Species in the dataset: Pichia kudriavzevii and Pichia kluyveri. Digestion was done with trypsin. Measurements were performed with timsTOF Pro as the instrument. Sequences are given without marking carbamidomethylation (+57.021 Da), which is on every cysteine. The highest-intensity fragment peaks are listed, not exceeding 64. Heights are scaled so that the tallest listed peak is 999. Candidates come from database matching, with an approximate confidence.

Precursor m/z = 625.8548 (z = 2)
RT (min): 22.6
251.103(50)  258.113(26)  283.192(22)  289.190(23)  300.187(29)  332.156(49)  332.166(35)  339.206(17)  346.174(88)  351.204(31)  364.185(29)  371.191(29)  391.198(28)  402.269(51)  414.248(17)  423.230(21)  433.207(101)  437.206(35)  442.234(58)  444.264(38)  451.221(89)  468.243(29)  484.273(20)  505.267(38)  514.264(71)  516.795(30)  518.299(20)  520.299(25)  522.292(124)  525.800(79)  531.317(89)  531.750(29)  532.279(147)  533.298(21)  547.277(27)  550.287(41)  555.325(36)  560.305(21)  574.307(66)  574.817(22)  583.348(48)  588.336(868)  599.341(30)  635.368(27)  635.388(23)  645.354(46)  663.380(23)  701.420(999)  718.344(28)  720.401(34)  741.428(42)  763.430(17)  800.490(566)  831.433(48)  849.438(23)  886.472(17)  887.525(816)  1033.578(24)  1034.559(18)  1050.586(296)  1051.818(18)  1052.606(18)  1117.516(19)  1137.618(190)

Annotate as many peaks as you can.
y3 +AAK = 289.190; y4 +I = 402.269; y5 +E = 531.317; y6 +G = 588.336; y7 +L = 701.420; y8 +V = 800.490; y9 +S = 887.525; y9++ = 444.264; y10 +Y = 1050.586; y10++ = 525.800; y11 +S = 1137.618; b3 +LSY = 364.185; b4 +S = 451.221; b5 +V = 550.287; b6 +L = 663.380; b7 +G = 720.401; b8 +E = 849.438; y10-H2O++ = 516.795; y11-H2O++ = 560.305; b3-H2O = 346.174; b4-H2O = 433.207; b5-H2O = 532.279; b6-H2O = 645.354; b8-H2O = 831.433; a5 = 522.292; internal-SY = 251.103; internal-GEIA = 371.191; internal-SYSV = 437.206

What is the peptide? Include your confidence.
LSYSVLGEIAAK [99%]

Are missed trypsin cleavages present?
Missed sites: 0.

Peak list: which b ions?
b3, b4, b5, b6, b7 and b8.

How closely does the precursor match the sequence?
The error is +2.6 ppm, given a calculated m/z of 625.8532.

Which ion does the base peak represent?
m/z 701.420 is due to y7, that is, the last 7 residues (LGEIAAK), charge 1+.